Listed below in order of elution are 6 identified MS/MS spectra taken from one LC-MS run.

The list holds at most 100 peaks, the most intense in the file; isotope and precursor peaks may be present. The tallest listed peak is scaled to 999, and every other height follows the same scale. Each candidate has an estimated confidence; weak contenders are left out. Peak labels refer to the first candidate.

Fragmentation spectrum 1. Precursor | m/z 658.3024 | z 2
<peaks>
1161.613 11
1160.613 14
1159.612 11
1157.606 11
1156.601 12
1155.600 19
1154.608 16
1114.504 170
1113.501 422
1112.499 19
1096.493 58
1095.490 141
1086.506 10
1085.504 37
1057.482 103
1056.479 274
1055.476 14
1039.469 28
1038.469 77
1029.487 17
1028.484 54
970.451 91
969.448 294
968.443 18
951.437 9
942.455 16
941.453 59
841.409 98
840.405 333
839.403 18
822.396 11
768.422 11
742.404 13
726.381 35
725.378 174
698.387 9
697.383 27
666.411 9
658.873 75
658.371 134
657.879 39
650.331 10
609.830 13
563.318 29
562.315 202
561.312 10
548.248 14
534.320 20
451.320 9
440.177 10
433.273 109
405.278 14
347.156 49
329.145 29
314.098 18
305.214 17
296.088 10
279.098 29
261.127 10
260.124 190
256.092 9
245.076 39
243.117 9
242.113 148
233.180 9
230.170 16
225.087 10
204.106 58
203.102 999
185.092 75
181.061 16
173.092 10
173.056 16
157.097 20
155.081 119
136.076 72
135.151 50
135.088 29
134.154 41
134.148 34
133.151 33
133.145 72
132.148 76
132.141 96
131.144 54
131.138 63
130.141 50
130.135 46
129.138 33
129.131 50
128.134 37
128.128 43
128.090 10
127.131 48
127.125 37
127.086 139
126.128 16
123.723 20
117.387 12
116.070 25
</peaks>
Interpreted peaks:
203.10 y2
260.12 y3
347.16 y4
433.27 b1
562.32 b2
725.38 b3
840.41 b4
969.45 b5
1056.48 b6
1113.50 b7
185.09 y2-H2O
242.11 y3-H2O
329.15 y4-H2O
822.40 b4-H2O
951.44 b5-H2O
1038.47 b6-H2O
1095.49 b7-H2O
405.28 a1
534.32 a2
697.38 a3
941.45 a5
1028.48 a6
1085.50 a7
127.09 GP-CO internal
155.08 GP internal
245.08 DE internal
279.10 YD internal
136.08 Imm-Y
305.21 whole tag
126.13 reporter ion
127.13 reporter ion
127.13 reporter ion
128.13 reporter ion
128.13 reporter ion
129.13 reporter ion
129.14 reporter ion
130.14 reporter ion
130.14 reporter ion
131.14 reporter ion
131.14 reporter ion
132.14 reporter ion
132.15 reporter ion
133.15 reporter ion
133.15 reporter ion
134.15 reporter ion
134.15 reporter ion
135.15 reporter ion
128.09 GP-CO internal isotope
204.11 y2 isotope
243.12 y3-H2O isotope
261.13 y3 isotope
563.32 b2 isotope
698.39 a3 isotope
726.38 b3 isotope
841.41 b4 isotope
942.46 a5 isotope
970.45 b5 isotope
1029.49 a6 isotope
1039.47 b6-H2O isotope
1057.48 b6 isotope
1086.51 a7 isotope
1096.49 b7-H2O isotope
1114.50 b7 isotope
Peptide call: (tmtpro)-QEYDESGPS
Certainty: 0.99
Alternatives: none
Bond coverage: 7 of 8 | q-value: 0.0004 | Precursor neutral mass: 1314.590 Da | Termini: one end was not made by the enzyme | Order not shown by the fragments: P8-S9

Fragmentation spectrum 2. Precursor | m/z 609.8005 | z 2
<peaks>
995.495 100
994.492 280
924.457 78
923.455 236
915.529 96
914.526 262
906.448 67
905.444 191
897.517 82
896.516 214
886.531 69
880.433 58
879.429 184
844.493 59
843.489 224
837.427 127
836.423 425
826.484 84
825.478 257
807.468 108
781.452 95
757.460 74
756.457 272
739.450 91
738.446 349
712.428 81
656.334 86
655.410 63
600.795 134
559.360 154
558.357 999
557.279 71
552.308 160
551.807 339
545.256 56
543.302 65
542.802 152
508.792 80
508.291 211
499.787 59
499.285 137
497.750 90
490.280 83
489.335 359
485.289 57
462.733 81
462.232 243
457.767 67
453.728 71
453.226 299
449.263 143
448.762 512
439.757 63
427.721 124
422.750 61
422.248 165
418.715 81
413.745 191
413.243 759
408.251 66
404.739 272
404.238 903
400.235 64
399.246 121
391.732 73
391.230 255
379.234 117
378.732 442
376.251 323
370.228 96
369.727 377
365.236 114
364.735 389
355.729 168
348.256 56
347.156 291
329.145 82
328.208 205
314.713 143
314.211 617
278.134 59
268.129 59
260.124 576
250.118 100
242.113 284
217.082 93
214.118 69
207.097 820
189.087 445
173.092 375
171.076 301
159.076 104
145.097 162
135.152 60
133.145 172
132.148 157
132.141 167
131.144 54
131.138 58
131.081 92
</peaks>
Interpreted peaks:
207.10 y2
278.13 y3
376.25 b1
489.34 b2
656.33 b3
189.09 y2-H2O
260.12 y3-H2O
347.16 y4-H2O
545.26 y6-H2O
558.36 b3-H3PO4
655.41 b4-H3PO4
756.46 b5-H3PO4
836.42 b5-H2O
843.49 b6-H3PO4
923.46 b6-H2O
914.53 b7-H3PO4
994.49 b7-H2O
348.26 a1
600.80 precursor-H2O^2+
131.14 reporter ion
131.14 reporter ion
132.14 reporter ion
132.15 reporter ion
133.15 reporter ion
135.15 reporter ion
559.36 b3-H3PO4 isotope
757.46 b5-H3PO4 isotope
837.43 b5-H2O isotope
844.49 b6-H3PO4 isotope
915.53 b7-H3PO4 isotope
924.46 b6-H2O isotope
995.50 b7-H2O isotope
Peptide call: (tmtpro)-AIS(ph)PTSATS
Certainty: 0.99
Alternatives: none
Bond coverage: 5 of 8 | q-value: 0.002 | Precursor neutral mass: 1217.586 Da | Termini: one end was not made by the enzyme | Order not shown by the fragments: P4-S6, T8-S9

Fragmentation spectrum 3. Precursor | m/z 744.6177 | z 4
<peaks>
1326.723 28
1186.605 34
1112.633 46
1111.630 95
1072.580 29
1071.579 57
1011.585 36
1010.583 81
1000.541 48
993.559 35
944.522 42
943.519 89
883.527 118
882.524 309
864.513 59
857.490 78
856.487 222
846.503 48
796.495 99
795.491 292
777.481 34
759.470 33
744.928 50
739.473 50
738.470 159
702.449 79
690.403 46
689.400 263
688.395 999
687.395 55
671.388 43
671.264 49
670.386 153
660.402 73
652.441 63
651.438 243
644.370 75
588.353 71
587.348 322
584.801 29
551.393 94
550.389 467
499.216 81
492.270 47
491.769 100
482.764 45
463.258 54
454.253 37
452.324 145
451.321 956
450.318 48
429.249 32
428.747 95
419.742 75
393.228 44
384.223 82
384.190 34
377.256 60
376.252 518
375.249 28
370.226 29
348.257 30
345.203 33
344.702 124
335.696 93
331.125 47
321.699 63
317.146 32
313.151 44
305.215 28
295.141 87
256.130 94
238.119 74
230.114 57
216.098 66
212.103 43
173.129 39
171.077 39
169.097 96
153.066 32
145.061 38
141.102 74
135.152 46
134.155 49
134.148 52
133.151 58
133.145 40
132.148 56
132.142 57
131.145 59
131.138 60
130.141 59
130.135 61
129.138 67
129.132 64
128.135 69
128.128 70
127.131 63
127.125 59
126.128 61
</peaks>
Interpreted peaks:
451.32 y1
550.39 y2
651.44 y3
738.47 y4
795.49 y5
882.52 y6
1010.58 y7
1111.63 y8
1326.72 y10
376.25 b1
587.35 b3
688.40 b4
856.49 b6
943.52 b7
1000.54 b8
1071.58 b9
1186.61 b10
777.48 y5-H2O
864.51 y6-H2O
993.56 y7-NH3
670.39 b4-H2O
348.26 a1
660.40 a4
141.10 PA-CO internal
145.06 SG internal
169.10 PA internal
212.10 PN internal
216.10 NT internal
230.11 QT internal
238.12 PAS-H2O internal
256.13 PAS internal
295.14 PNT-H2O internal
313.15 PNT internal
317.15 SQT internal
331.13 SGAN(deam) internal
384.19 NTPA internal
499.22 PASGAN(deam) internal
305.22 whole tag
126.13 reporter ion
127.13 reporter ion
127.13 reporter ion
128.13 reporter ion
128.14 reporter ion
129.13 reporter ion
129.14 reporter ion
130.14 reporter ion
130.14 reporter ion
131.14 reporter ion
131.15 reporter ion
132.14 reporter ion
132.15 reporter ion
133.15 reporter ion
133.15 reporter ion
134.15 reporter ion
134.16 reporter ion
135.15 reporter ion
377.26 b1 isotope
452.32 y1 isotope
551.39 y2 isotope
588.35 b3 isotope
652.44 y3 isotope
671.39 b4-H2O isotope
689.40 b4 isotope
690.40 b4 2nd isotope
739.47 y4 isotope
796.50 y5 isotope
857.49 b6 isotope
883.53 y6 isotope
944.52 b7 isotope
1011.59 y7 isotope
1072.58 b9 isotope
1112.63 y8 isotope
Peptide call: (tmtpro)-APNTPASGAN(deam)GDGSM(ox)SQTQSGSTVK(tmtpro)
Certainty: 0.98
Alternatives: none
Bond coverage: 17 of 24 | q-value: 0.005 | Precursor neutral mass: 2974.442 Da | Order not shown by the fragments: P2-N3, P5-A6, G11-M15, S16-Q17

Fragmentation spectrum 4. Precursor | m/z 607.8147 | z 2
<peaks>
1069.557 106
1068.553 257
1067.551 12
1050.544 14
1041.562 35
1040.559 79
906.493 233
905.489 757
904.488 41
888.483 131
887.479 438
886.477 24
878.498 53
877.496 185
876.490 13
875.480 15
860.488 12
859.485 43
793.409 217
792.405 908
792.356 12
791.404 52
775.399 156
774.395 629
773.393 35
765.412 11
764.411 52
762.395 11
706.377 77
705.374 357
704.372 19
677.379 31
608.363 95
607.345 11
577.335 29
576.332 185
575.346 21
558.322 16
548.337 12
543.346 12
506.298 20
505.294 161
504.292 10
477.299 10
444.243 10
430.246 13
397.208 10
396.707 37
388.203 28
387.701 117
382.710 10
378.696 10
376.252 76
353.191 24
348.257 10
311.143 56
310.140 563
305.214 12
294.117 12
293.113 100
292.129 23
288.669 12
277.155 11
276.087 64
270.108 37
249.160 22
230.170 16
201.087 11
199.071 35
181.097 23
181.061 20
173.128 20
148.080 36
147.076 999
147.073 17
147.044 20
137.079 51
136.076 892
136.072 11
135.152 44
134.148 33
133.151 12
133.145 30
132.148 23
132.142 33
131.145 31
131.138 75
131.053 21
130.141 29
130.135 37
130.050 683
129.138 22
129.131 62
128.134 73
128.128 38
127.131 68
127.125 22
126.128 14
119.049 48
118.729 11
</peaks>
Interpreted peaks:
147.08 y1
310.14 y2
376.25 b1
505.29 b2
576.33 b3
705.37 b4
792.41 b5
905.49 b6
1068.55 b7
292.13 y2-H2O
293.11 y2-NH3
558.32 b3-H2O
774.40 b5-H2O
887.48 b6-H2O
1050.54 b7-H2O
348.26 a1
477.30 a2
548.34 a3
677.38 a4
764.41 a5
877.50 a6
1040.56 a7
201.09 EA internal
249.16 LY-CO internal
277.16 LY internal
136.08 Imm-Y
305.21 whole tag
126.13 reporter ion
127.13 reporter ion
127.13 reporter ion
128.13 reporter ion
128.13 reporter ion
129.13 reporter ion
129.14 reporter ion
130.14 reporter ion
130.14 reporter ion
131.14 reporter ion
131.15 reporter ion
132.14 reporter ion
132.15 reporter ion
133.15 reporter ion
133.15 reporter ion
134.15 reporter ion
135.15 reporter ion
137.08 Imm-Y isotope
148.08 y1 isotope
294.12 y2-NH3 isotope
311.14 y2 isotope
506.30 b2 isotope
577.34 b3 isotope
706.38 b4 isotope
765.41 a5 isotope
775.40 b5-H2O isotope
793.41 b5 isotope
878.50 a6 isotope
888.48 b6-H2O isotope
906.49 b6 isotope
1041.56 a7 isotope
1069.56 b7 isotope
Peptide call: (tmtpro)-AEAESLYQ
Certainty: 0.99
Alternatives: none
Bond coverage: 7 of 7 | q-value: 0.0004 | Precursor neutral mass: 1213.615 Da | Termini: one end was not made by the enzyme | Order not shown by the fragments: none

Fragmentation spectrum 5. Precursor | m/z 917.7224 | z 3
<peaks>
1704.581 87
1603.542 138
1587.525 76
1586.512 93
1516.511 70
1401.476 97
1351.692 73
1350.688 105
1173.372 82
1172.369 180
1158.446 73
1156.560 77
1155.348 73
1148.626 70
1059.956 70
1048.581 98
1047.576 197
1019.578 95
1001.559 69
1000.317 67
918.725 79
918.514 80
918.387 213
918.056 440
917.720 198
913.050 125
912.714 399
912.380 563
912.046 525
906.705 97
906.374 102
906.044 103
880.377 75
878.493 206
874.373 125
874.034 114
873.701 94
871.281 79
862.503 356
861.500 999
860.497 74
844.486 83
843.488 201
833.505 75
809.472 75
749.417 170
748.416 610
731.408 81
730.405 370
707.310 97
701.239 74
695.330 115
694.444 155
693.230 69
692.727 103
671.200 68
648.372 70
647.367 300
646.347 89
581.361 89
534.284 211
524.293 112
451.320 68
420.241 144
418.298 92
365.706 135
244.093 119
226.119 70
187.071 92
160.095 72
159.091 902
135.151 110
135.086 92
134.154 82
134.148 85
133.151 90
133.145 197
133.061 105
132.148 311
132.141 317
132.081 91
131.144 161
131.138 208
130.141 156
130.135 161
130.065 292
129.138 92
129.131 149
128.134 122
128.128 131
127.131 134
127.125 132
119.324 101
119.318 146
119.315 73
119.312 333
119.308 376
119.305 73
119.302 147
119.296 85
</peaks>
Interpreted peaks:
871.28 y9
1000.32 y10
1172.37 y12
1401.48 y14
1516.51 y15
1603.54 y16
1704.58 y17
420.24 b1
534.28 b2
647.37 b3
748.42 b4
861.50 b5
1047.58 b6
1148.63 b7
1350.69 b9
244.09 y2-H2O
1155.35 y12-NH3
1586.51 y16-NH3
730.41 b4-H2O
843.49 b5-H2O
833.51 a5
1019.58 a6
912.05 precursor-NH3^3+
917.72 precursor^3+
187.07 GE internal
159.09 Imm-W
127.13 reporter ion
127.13 reporter ion
128.13 reporter ion
128.13 reporter ion
129.13 reporter ion
129.14 reporter ion
130.14 reporter ion
130.14 reporter ion
131.14 reporter ion
131.14 reporter ion
132.14 reporter ion
132.15 reporter ion
133.15 reporter ion
133.15 reporter ion
134.15 reporter ion
134.15 reporter ion
135.15 reporter ion
160.10 Imm-W isotope
648.37 b3 isotope
731.41 b4-H2O isotope
749.42 b4 isotope
844.49 b5-H2O isotope
862.50 b5 isotope
912.38 precursor-NH3^3+ isotope
912.71 precursor-NH3^3+ 2nd isotope
913.05 precursor-NH3^3+ 3rd isotope
918.06 precursor^3+ isotope
918.39 precursor^3+ 2nd isotope
918.73 precursor^3+ 3rd isotope
1048.58 b6 isotope
1173.37 y12 isotope
1351.69 b9 isotope
1587.53 y16-NH3 isotope
Peptide call: (tmtpro)-DNLTLWTSDTQGDEAEAGEGGEN, carrying a calcium ion in place of two protons (+37.947 Da) at an undetermined site
Certainty: 0.90
Alternatives: none
Precursor neutral mass: 2750.145 Da

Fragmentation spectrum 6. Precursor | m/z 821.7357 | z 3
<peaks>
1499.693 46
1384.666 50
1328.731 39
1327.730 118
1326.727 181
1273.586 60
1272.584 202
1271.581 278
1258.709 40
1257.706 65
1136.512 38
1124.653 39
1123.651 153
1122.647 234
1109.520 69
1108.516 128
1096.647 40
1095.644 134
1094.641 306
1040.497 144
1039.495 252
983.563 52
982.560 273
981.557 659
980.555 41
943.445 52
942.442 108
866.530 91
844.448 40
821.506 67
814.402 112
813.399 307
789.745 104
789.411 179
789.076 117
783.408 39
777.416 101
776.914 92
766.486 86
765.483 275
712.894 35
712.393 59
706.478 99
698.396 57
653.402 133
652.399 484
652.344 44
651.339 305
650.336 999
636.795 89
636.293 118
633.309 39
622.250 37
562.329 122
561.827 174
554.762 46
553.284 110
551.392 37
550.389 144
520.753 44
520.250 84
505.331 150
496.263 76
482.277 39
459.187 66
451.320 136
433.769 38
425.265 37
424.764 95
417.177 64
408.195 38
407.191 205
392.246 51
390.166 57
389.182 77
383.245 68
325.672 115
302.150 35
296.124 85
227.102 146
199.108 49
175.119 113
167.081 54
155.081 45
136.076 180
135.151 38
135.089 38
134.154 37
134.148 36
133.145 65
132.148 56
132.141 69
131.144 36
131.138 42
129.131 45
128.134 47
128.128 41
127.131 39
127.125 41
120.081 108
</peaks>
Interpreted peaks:
175.12 y1
496.26 y4
553.28 y5
650.34 y6
325.67 y6^2+
813.40 y7
942.44 y8
1039.50 y9
520.25 y9^2+
392.25 b1
505.33 b2
652.40 b3
765.48 b4
866.53 b5
981.56 b6
1094.64 b7
1257.71 b8
633.31 y6-NH3
1108.52 y10-H3PO4
554.76 y10-H3PO4^2+
1271.58 y11-H3PO4
636.29 y11-H3PO4^2+
1384.67 y12-H3PO4
1499.69 y13-H3PO4
1326.73 b9-H3PO4
789.08 precursor-H3PO4^3+
155.08 PG internal
199.11 PE-CO internal
227.10 PE internal
390.17 PEY internal
120.08 Imm-F
136.08 Imm-Y
127.13 reporter ion
127.13 reporter ion
128.13 reporter ion
128.13 reporter ion
129.13 reporter ion
131.14 reporter ion
131.14 reporter ion
132.14 reporter ion
132.15 reporter ion
133.15 reporter ion
134.15 reporter ion
134.15 reporter ion
135.15 reporter ion
520.75 y9^2+ isotope
636.80 y11-H3PO4^2+ isotope
651.34 y6 isotope
652.34 y6 2nd isotope
653.40 b3 isotope
766.49 b4 isotope
789.41 precursor-H3PO4^3+ isotope
789.75 precursor-H3PO4^3+ 2nd isotope
814.40 y7 isotope
943.45 y8 isotope
982.56 b6 isotope
983.56 b6 2nd isotope
1040.50 y9 isotope
1095.64 b7 isotope
1096.65 b7 2nd isotope
1109.52 y10-H3PO4 isotope
1258.71 b8 isotope
1272.58 y11-H3PO4 isotope
1273.59 y11-H3PO4 2nd isotope
1327.73 b9-H3PO4 isotope
1328.73 b9-H3PO4 2nd isotope
Peptide call: (tmtpro)-SLFLTDLYS(ph)PEYPGPSHR
Certainty: 0.99
Alternatives: none
Bond coverage: 15 of 17 | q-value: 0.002 | Precursor neutral mass: 2462.185 Da | Termini: one end was not made by the enzyme | Order not shown by the fragments: P15-H17

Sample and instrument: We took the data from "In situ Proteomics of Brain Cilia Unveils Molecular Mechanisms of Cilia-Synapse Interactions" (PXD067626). The sample was prepared from Mus musculus. Experimental condition: extract: streptavidin-enriched biotinylated proteins. The digest was prepared with trypsin. The spectra were recorded with HCD fragmentation.